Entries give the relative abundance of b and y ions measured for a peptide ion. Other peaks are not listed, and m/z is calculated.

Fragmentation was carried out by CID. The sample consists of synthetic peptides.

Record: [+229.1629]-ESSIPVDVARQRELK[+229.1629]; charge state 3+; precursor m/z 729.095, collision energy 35
359.213 0.04 "b1"
376.276 0.08 "y1"
446.245 0.02 "b2"
451.785 0.01 "y5(2+)"
489.360 0.08 "y2"
529.835 0.01 "y6(2+)"
533.277 0.08 "b3"
565.354 0.01 "y7(2+)"
614.888 1.00 "y8(2+)"
618.402 0.09 "y3"
642.361 0.05 "b10(2+)"
646.361 0.18 "b4"
672.401 0.02 "y9(2+)"
706.391 0.05 "b11(2+)"
743.414 0.01 "b5"
770.462 0.11 "y11(2+)"
774.503 0.01 "y4"
784.441 0.06 "b12(2+)"
827.004 0.04 "y12(2+)"
842.482 0.03 "b6"
848.963 0.07 "b13(2+)"
870.520 0.05 "y13(2+)"
902.562 0.02 "y5"
905.505 0.10 "b14(2+)"
914.036 0.21 "y14(2+)"
957.509 0.34 "b7"
1056.578 0.02 "b8"
1228.769 0.02 "y8"
1283.716 0.01 "b10"

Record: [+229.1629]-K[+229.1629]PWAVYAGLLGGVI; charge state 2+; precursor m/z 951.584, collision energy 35
458.297 0.02 "y5"
571.381 0.02 "y6"
587.428 0.09 "b1"
637.887 0.15 "b7(2+)"
666.397 0.34 "b8(2+)"
684.481 0.01 "b2"
699.440 0.02 "y8"
722.939 0.45 "b9(2+)"
779.482 0.52 "b10(2+)"
807.992 0.28 "b11(2+)"
836.503 1.00 "b12(2+)"
862.503 0.04 "y9"
870.560 0.02 "b3"
886.037 1.00 "b13(2+)"
941.597 0.03 "b4"
1040.666 0.10 "b5"
1203.729 0.07 "b6"
1274.766 0.07 "b7"
1315.741 0.02 "y13"
1331.788 0.03 "b8"
1444.872 0.05 "b9"
1557.956 0.02 "b10"

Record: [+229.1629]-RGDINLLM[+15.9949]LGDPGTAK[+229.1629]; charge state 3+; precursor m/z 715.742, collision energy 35
279.664 0.02 "b3(2+)"
351.721 0.08 "y5(2+)"
376.276 0.08 "y1"
386.271 0.02 "b1"
393.227 0.03 "b5(2+)"
409.234 0.01 "y6(2+)"
447.313 0.08 "y2"
449.769 0.09 "b6(2+)"
506.311 0.12 "b7(2+)"
548.361 0.07 "y3"
558.320 0.09 "b3"
567.805 0.02 "y9(2+)"
579.829 0.24 "b8(2+)"
605.382 0.07 "y4"
624.347 0.02 "y10(2+)"
636.371 0.13 "b9(2+)"
664.882 0.09 "b10(2+)"
671.404 0.08 "b4"
680.889 0.02 "y11(2+)"
702.435 1.00 "y5"
722.395 0.13 "b11(2+)"
770.921 0.01 "b12(2+)"
785.447 0.04 "b5"
794.453 0.01 "y13(2+)"
799.432 0.03 "b13(2+)"
817.462 0.05 "y6"
849.956 0.03 "b14(2+)"
851.966 0.01 "y14(2+)"
874.483 0.09 "y7"
880.477 0.01 "y15(2+)"
885.474 0.03 "b15(2+)"
898.531 0.06 "b6"
987.567 0.06 "y8"
1011.615 0.09 "b7"
1134.603 0.03 "y9"
1158.650 0.03 "b8"
1271.734 0.01 "b9"
1328.756 0.01 "b10"
1443.783 0.05 "b11"

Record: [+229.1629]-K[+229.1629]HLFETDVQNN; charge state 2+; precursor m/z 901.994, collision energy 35
375.162 0.02 "y3"
474.231 0.01 "y4"
557.345 0.13 "b5(2+)"
587.428 0.19 "b1"
607.869 0.04 "b6(2+)"
608.783 0.04 "y10(2+)"
665.382 1.00 "b7(2+)"
690.305 0.02 "y6"
714.916 0.55 "b8(2+)"
724.487 0.24 "b2"
778.945 0.61 "b9(2+)"
819.348 0.20 "y7"
835.967 0.68 "b10(2+)"
837.571 0.20 "b3"
966.416 0.01 "y8"
984.639 0.10 "b4"
1113.682 0.10 "b5"
1214.730 0.02 "b6"
1216.559 0.05 "y10"
1329.757 0.12 "b7"
1428.825 0.12 "b8"
1556.884 0.02 "b9"

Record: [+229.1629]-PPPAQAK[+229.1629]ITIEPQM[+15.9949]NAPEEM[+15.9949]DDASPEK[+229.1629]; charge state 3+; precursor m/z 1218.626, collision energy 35
376.276 0.02 "y1"
602.371 0.06 "y3"
631.405 0.02 "b8(2+)"
681.929 0.02 "b9(2+)"
689.403 0.03 "y4"
738.471 0.05 "b10(2+)"
746.837 0.01 "y11(2+)"
760.440 0.06 "y5"
802.992 0.12 "b11(2+)"
851.519 0.02 "b12(2+)"
875.467 0.05 "y6"
915.548 0.02 "b13(2+)"
976.924 0.02 "y15(2+)"
989.066 0.02 "b14(2+)"
990.494 0.02 "y7"
1025.451 0.07 "y16(2+)"
1046.087 0.09 "b15(2+)"
1081.606 0.15 "b16(2+)"
1089.972 0.02 "y17(2+)"
1130.132 0.03 "b17(2+)"
1137.530 0.02 "y8"
1146.514 0.05 "y18(2+)"
1148.719 0.03 "b7"
1194.654 0.05 "b18(2+)"
1197.038 1.00 "y19(2+)"
1259.175 0.03 "b19(2+)"
1261.803 0.04 "b8"
1266.572 0.02 "y9"
1332.693 0.01 "b20(2+)"
1362.851 0.01 "b9"
1390.206 0.03 "b21(2+)"
1395.615 0.01 "y10"
1447.719 0.08 "b22(2+)"
1475.935 0.04 "b10"
1483.238 0.02 "b23(2+)"
1492.667 0.13 "y11"
1526.754 0.02 "b24(2+)"
1563.705 0.02 "y12"
1604.978 0.09 "b11"
1639.802 0.04 "b26(2+)"
1664.328 0.03 "y26(2+)"
1677.748 0.02 "y13"

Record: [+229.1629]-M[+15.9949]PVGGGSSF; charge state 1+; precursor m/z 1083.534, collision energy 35
377.206 0.21 "b1"
474.258 0.01 "b2"
511.215 0.05 "y6"
573.327 0.16 "b3"
610.283 0.02 "y7"
630.348 0.07 "b4"
687.370 0.07 "b5"
707.336 1.00 "y8"
744.391 0.07 "b6"
831.423 0.17 "b7"
918.455 0.25 "b8"

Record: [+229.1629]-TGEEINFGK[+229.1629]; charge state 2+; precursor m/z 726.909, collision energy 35
331.218 0.20 "b1"
376.276 0.20 "y1"
388.239 0.11 "b2"
433.297 0.51 "y2"
517.282 0.64 "b3"
580.366 0.51 "y3"
646.325 1.00 "b4"
694.409 0.85 "y4"
759.409 0.45 "b5"
807.493 0.72 "y5"
873.452 0.49 "b6"
936.535 0.55 "y6"
1020.520 0.32 "b7"
1065.578 0.09 "y7"
1077.541 0.18 "b8"
1122.599 0.43 "y8"

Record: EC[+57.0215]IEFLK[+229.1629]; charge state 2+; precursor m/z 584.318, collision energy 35
290.081 0.06 "b2"
376.276 1.00 "y1"
403.165 0.06 "b3"
439.781 0.04 "y5(2+)"
489.360 0.63 "y2"
519.796 0.01 "y6(2+)"
532.207 0.08 "b4"
636.428 0.38 "y3"
679.276 0.12 "b5"
765.471 0.32 "y4"
792.360 0.18 "b6"
878.555 0.11 "y5"

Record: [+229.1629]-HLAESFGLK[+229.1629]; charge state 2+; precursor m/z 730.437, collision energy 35
367.229 0.62 "b1"
376.276 0.35 "y1"
480.313 0.52 "b2"
489.360 0.11 "y2"
490.784 0.03 "y7(2+)"
546.381 0.41 "y3"
547.326 0.09 "y8(2+)"
551.350 0.36 "b3"
680.393 0.56 "b4"
693.450 0.33 "y4"
767.425 0.14 "b5"
780.482 0.71 "y5"
909.524 0.46 "y6"
914.493 0.16 "b6"
971.515 0.17 "b7"
980.561 1.00 "y7"
1084.599 0.23 "b8"
1093.646 0.71 "y8"

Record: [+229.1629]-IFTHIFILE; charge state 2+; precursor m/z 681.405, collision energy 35
261.145 0.07 "y2"
343.254 0.04 "b1"
364.718 0.05 "b4(2+)"
374.229 0.04 "y3"
386.224 0.02 "y6(2+)"
421.260 0.09 "b5(2+)"
490.323 0.05 "b2"
494.795 0.31 "b6(2+)"
510.282 0.03 "y8(2+)"
521.297 0.07 "y4"
551.337 0.57 "b7(2+)"
591.370 0.06 "b3"
607.879 1.00 "b8(2+)"
634.381 0.05 "y5"
728.429 0.04 "b4"
771.440 0.02 "y6"
841.513 0.12 "b5"
872.488 0.02 "y7"
988.582 0.05 "b6"
1019.556 0.01 "y8"
1101.666 0.07 "b7"
1214.750 0.02 "b8"

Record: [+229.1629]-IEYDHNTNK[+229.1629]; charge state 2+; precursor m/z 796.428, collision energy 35
343.254 0.06 "b1"
376.276 0.32 "y1"
421.738 0.03 "y5(2+)"
444.227 0.31 "b5(2+)"
472.297 1.00 "b2"
490.319 0.18 "y2"
551.772 0.02 "b7(2+)"
560.783 0.01 "y7(2+)"
591.366 0.49 "y3"
608.793 0.01 "b8(2+)"
625.304 0.01 "y8(2+)"
705.409 0.03 "y4"
842.468 0.02 "y5"
957.495 0.01 "y6"
1001.489 0.34 "b6"
1102.537 0.31 "b7"
1120.558 0.36 "y7"
1216.580 0.92 "b8"

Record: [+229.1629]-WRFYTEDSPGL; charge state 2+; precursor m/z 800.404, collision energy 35
286.176 0.06 "y3"
373.208 0.03 "y4"
556.790 0.07 "b6(2+)"
572.351 0.02 "b2"
592.783 0.02 "y10(2+)"
614.303 1.00 "b7(2+)"
657.819 0.08 "b8(2+)"
706.346 0.03 "b9(2+)"
718.325 0.01 "y7"
719.419 0.02 "b3"
734.857 0.27 "b10(2+)"
882.482 0.02 "b4"
983.530 0.01 "b5"
1112.573 0.02 "b6"
1227.600 0.08 "b7"
1314.632 0.07 "b8"

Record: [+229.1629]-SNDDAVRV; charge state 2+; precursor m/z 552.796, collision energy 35
274.187 0.02 "y2"
317.202 0.02 "b1"
373.256 0.02 "y3"
431.245 0.03 "b2"
444.293 0.87 "y4"
494.256 0.34 "b7(2+)"
546.272 0.45 "b3"
559.320 0.29 "y5"
661.299 1.00 "b4"
674.347 0.02 "y6"
732.336 0.23 "b5"
788.390 0.03 "y7"
831.405 0.19 "b6"

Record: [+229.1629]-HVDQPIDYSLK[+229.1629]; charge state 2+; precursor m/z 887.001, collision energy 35
367.229 0.13 "b1"
376.276 0.23 "y1"
466.298 0.06 "b2"
489.360 0.08 "y2"
517.777 0.03 "b7(2+)"
532.813 0.02 "y7(2+)"
576.392 0.11 "y3"
581.324 1.00 "b3"
596.842 0.02 "y8(2+)"
599.309 0.03 "b8(2+)"
642.825 0.05 "b9(2+)"
654.356 0.02 "y9(2+)"
699.367 0.03 "b10(2+)"
703.890 0.06 "y10(2+)"
709.383 0.29 "b4"
739.455 0.60 "y4"
806.436 0.13 "b5"
854.482 0.42 "y5"
919.520 0.08 "b6"
967.566 0.06 "y6"
1034.547 0.35 "b7"
1064.619 0.40 "y7"
1192.677 0.34 "y8"
1197.610 0.03 "b8"
1284.642 0.02 "b9"
1307.704 0.15 "y9"
1397.726 0.05 "b10"
1406.773 0.11 "y10"